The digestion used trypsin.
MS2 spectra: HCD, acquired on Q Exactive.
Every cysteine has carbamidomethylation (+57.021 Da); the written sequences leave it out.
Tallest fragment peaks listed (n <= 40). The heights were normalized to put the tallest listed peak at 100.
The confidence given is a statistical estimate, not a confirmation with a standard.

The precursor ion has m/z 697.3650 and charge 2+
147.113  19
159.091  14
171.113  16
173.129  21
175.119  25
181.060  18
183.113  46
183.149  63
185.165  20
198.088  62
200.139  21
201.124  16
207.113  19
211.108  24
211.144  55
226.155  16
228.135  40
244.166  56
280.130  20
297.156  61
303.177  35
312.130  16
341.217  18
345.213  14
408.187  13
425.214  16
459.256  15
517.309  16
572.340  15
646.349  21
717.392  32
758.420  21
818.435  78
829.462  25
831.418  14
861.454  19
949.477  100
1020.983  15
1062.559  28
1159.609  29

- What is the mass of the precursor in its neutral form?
  1392.715 Da, the result of (m/z minus 1.00728) times 2.

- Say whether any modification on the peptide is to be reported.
  No reportable modification.

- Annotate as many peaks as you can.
  y1 = 175.119, y5 = 517.309, y6 = 646.349, y7 = 717.392, y8 = 818.435, y9 = 949.477, y10 = 1062.559, y11 = 1159.609, a2 = 207.113

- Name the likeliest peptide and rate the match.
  {"FSPLMTAEALGTR": 0.90}